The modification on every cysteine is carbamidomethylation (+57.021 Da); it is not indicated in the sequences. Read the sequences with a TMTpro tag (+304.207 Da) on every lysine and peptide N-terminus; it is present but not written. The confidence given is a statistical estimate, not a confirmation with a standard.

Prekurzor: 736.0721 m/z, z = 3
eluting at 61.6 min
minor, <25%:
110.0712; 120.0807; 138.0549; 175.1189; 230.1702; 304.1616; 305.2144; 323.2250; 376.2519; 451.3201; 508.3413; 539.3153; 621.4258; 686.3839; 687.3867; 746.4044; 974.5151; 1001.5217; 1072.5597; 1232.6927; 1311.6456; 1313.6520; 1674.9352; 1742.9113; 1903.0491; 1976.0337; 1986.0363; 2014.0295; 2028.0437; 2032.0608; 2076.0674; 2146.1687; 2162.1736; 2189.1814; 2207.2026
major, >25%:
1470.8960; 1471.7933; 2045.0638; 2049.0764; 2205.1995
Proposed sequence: KVAGMDVELTVEER with a sodium ion in place of a proton (+21.982 Da) (unlocalised)
Confidence: 0.40
Peak assignments: y1 (175.12), y2 (304.16), y6 (746.40), y8 (974.52), b6 (1232.69), b10 (1674.94), b12 (1903.05), whole tag (305.21)

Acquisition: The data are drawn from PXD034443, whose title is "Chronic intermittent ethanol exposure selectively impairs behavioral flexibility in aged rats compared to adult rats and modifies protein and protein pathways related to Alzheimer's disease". Sample source (organism): Rattus norvegicus. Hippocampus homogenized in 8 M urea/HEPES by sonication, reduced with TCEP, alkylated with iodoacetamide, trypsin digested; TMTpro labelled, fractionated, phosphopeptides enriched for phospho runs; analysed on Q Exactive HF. Recorded for this sample: material: hippocampus; time: aged (70 weeks old at start); tmt mix: ethanol gavage and water gavage rats; fraction: 1. Cleaved with trypsin. Mass spectrometer used: Q Exactive HF.